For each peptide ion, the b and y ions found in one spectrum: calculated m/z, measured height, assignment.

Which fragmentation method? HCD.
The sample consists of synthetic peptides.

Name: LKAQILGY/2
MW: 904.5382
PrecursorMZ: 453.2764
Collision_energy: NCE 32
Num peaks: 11
182.081 999 y1
221.145 10 b4^2
239.103 829 y2
242.186 110 b2
313.223 40 b3
352.187 70 y3
441.282 210 b4
554.366 300 b5
667.450 90 b6
724.472 60 b7
792.461 70 y7

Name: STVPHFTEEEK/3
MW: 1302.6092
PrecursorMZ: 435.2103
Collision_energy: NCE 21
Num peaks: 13
147.113 20 y1
189.087 200 b2
276.155 60 y2
391.682 10 y6^2
460.211 390 y7^2
508.738 999 y8^2
534.241 10 y4
558.272 699 y9^2
608.796 130 y10^2
635.288 50 y5
782.357 90 y6
919.416 40 y7
1016.468 30 y8

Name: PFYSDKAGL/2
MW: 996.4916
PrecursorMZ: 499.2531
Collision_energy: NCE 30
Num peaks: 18
132.102 50 y1
189.123 80 y2
245.128 649 b2
260.160 20 y3
388.255 120 y4
405.195 30 b7^2
408.192 80 b3
433.706 30 b8^2
450.727 10 y8^2
495.224 50 b4
503.282 130 y5
590.314 420 y6
610.251 50 b5
738.346 40 b6
753.378 999 y7
809.383 30 b7
866.404 10 b8
900.446 500 y8

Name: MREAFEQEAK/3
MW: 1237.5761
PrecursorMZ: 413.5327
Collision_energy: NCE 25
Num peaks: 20
147.113 150 y1
209.099 40 b3^2
218.150 270 y2
238.129 30 y4^2
244.618 80 b4^2
288.149 40 b2
302.650 20 y5^2
318.152 40 b5^2
347.193 120 y3
376.185 60 y6^2
382.673 60 b6^2
417.191 160 b3
446.703 10 b7^2
475.251 390 y4
488.229 999 b4
554.275 100 y9^2
604.294 509 y5
635.297 519 b5
751.362 80 y6
764.340 120 b6

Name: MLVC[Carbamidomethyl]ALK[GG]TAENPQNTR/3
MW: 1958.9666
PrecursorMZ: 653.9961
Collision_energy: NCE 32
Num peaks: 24
175.119 80 y1
245.132 639 b2
276.167 70 y2
308.164 220 y5^2
344.200 150 b3
365.186 20 y6^2
390.210 120 y3
504.231 20 b4
518.268 110 y4
575.268 40 b5
615.321 999 y5
616.312 280 b10^2
636.818 100 y10^2
688.352 60 b6
693.360 60 y11^2
728.879 30 y12^2
729.364 470 y6
808.894 70 y13^2
858.406 370 y7
929.444 360 y8
1030.491 609 y9
1272.629 160 y10
1385.713 50 y11
1456.750 30 y12

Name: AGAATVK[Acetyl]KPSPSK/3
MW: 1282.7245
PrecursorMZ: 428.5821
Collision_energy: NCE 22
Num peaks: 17
129.066 200 b2
147.113 10 y1
200.103 140 b3
271.140 50 b4
322.192 10 y6^2
331.198 20 y3
372.188 10 b5
407.245 60 y7^2
456.779 140 y8^2
507.303 490 y9^2
515.282 70 y5
542.822 579 y10^2
578.340 689 y11^2
606.851 999 y12^2
643.377 30 y6
813.483 30 y7
912.551 10 y8

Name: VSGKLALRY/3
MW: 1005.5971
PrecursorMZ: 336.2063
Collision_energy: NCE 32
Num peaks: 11
182.081 10 y1
187.108 10 b2
338.182 60 y2
382.245 50 y6^2
410.756 30 y7^2
451.266 160 y3
454.272 30 y8^2
522.303 779 y4
635.388 999 y5
763.482 60 y6
820.504 30 y7

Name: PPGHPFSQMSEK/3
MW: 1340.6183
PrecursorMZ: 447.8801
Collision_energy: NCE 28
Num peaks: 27
147.113 140 y1
195.100 30 b4^2
243.627 30 b5^2
252.134 30 b3
276.155 50 y2
317.161 60 b6^2
360.677 30 b7^2
363.187 110 y3
389.193 689 b4
424.706 100 b8^2
477.223 659 y8^2
486.246 20 b5
490.226 20 b9^2
494.228 120 y4
533.742 20 b10^2
545.753 150 y9^2
574.264 60 y10^2
598.264 10 b11^2
622.286 70 y5
622.790 999 y11^2
633.314 20 b6
709.319 509 y6
720.346 20 b7
848.405 70 b8
856.387 230 y7
953.440 470 y8
979.445 10 b9

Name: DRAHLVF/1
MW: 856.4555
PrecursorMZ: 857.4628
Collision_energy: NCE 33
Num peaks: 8
272.135 245 b2
343.172 163 b3
480.231 184 b4
515.298 112 y4
586.335 51 y5
593.315 306 b5
692.384 459 b6
742.436 999 y6

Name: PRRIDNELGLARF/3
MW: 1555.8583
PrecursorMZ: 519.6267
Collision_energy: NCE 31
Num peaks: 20
166.086 50 y1
205.635 20 b3^2
319.690 999 b5^2
376.712 50 b6^2
393.224 40 y3
441.233 140 b7^2
497.775 40 b8^2
506.309 60 y4
517.767 20 y9^2
526.286 70 b9^2
563.330 280 y5
574.309 10 y10^2
582.828 100 b10^2
618.346 70 b11^2
652.359 30 y11^2
676.414 130 y6
730.410 10 y12^2
805.457 30 y7
919.500 230 y8
1034.526 10 y9

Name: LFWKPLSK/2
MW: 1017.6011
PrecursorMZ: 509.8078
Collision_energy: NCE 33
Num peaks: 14
147.113 150 y1
234.145 170 y2
261.160 130 b2
347.229 30 y3
379.732 110 y6^2
444.282 999 y4
447.239 20 b3
453.266 250 y7^2
572.377 300 y5
672.387 30 b5
758.456 539 y6
785.471 20 b6
872.503 20 b7
905.524 160 y7

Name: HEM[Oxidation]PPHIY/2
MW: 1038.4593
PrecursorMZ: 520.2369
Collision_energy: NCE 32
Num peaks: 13
182.081 639 y1
267.109 260 b2
295.165 120 y2
373.158 999 b6^2
414.144 70 b3
429.700 160 b7^2
432.224 40 y3
529.277 60 y4
608.250 40 b5
626.330 170 y5
745.309 210 b6
773.365 60 y6
902.408 40 y7

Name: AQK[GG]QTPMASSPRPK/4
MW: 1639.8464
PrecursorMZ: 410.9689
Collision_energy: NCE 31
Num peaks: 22
147.113 20 y1
200.103 210 b2
221.624 40 b3^2
244.166 30 y2
249.163 70 y4^2
285.653 40 b4^2
292.679 60 y5^2
324.176 360 y9^3
336.195 60 y6^2
371.714 200 y7^2
400.267 20 y3
437.234 200 y8^2
442.241 150 b3
485.761 539 y9^2
497.319 430 y4
536.284 40 y10^2
570.299 100 b4
584.352 270 y5
671.383 649 y6
742.421 999 y7
873.461 400 y8
970.514 20 y9

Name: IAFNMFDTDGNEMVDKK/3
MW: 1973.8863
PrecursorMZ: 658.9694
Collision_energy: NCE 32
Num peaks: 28
147.113 280 y1
185.128 999 b2
275.208 689 y2
332.197 110 b3
390.235 410 y3
446.240 70 b4
460.729 110 y8^2
489.303 300 y4
518.242 50 y9^2
568.766 230 y10^2
577.280 60 b5
620.344 280 y5
626.280 260 y11^2
699.814 450 y12^2
749.386 170 y6
765.334 360 y13^2
822.356 370 y14^2
839.376 30 b7
863.429 80 y7
895.890 380 y15^2
920.451 480 y8
931.408 290 y16^2
1035.478 280 y9
1136.525 400 y10
1251.552 559 y11
1398.621 400 y12
1529.661 50 y13
1643.704 40 y14